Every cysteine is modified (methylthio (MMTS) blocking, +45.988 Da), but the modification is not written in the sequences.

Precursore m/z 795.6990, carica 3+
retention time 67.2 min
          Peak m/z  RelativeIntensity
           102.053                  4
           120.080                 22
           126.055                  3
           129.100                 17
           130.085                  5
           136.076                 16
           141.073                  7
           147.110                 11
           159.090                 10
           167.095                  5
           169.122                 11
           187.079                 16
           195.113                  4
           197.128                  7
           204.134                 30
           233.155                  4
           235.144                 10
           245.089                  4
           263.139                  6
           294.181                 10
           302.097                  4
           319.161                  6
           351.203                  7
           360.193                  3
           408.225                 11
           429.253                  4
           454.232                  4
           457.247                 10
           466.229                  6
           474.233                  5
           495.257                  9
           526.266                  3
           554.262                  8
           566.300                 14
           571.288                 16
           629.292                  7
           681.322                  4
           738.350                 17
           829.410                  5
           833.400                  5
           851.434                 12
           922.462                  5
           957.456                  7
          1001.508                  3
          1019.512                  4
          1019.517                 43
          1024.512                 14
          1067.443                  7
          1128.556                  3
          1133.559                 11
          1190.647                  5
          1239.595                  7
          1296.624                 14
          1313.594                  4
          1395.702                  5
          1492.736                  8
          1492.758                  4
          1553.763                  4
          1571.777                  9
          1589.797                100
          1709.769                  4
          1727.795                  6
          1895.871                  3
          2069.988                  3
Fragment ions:
* 120.080 = imm(F)
* 130.085 = y1-17
* 136.076 = imm(Y)
* 204.134 = y2
* 319.161 = y3
* 466.229 = y4
* 629.292 = y5
* 829.410 = y7
* 957.456 = y17^2
* 1313.594 = y11
* 1709.769 = y15-18
* 1727.795 = y15
* 1895.871 = y17-18
* 2069.988 = y19
Hits:
  ADEGVSVSAQQYGLESLYFDGK, carrying a sodium ion in place of a proton (+21.982 Da) at an undetermined site | low
Neutral mass: 2384.075 Da

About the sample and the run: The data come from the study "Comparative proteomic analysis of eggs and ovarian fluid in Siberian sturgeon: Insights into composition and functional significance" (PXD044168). Sample species: Acipenser baerii. Protein cleavage by trypsin. Acquisition was done on Orbitrap Exploris 480.